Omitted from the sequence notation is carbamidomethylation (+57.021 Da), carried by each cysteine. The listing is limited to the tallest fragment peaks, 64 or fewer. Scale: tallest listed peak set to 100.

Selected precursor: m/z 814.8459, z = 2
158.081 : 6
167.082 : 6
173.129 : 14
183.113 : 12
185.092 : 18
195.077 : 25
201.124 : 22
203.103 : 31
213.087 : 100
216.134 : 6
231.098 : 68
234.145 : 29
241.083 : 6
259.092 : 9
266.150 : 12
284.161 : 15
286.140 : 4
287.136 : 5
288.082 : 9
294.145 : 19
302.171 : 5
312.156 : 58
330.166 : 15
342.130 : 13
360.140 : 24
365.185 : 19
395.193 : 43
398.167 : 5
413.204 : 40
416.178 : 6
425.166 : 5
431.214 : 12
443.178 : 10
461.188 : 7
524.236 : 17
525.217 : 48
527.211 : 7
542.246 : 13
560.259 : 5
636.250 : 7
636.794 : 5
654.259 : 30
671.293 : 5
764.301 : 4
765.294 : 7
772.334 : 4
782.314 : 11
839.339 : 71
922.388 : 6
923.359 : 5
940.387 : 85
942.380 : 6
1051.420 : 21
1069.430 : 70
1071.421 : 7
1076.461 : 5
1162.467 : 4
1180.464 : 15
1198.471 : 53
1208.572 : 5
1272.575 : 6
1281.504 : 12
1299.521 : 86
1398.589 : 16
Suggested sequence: ETVTEATDQECMSK
Match probability: 0.75
Observed mass: 1627.677 Da
Peaks accounted for:
- y2, 234.145
- y3, 365.185
- y4, 525.217
- y5, 654.259
- y6, 782.314
- y9, 1069.430
- y10, 1198.471
- y11, 1299.521
- y12, 1398.589
- b2, 231.098
- b3, 330.166
- b4, 431.214
- b5, 560.259
- y2-H2O, 216.134
- y5-H2O, 636.250
- y6-H2O, 764.301
- y6-NH3, 765.294
- y9-H2O, 1051.420
- y10-H2O, 1180.464
- y11-H2O, 1281.504
- b2-H2O, 213.087
- b3-H2O, 312.156
- b4-H2O, 413.204
- b5-H2O, 542.246
- a2, 203.103
- a3, 302.171
- int. TV-CO, 173.129
- int. TV-H2O, 183.113
- int. TV, 201.124
- int. ATDQ, 416.178

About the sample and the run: Protease used: trypsin. Spectra from Q Exactive.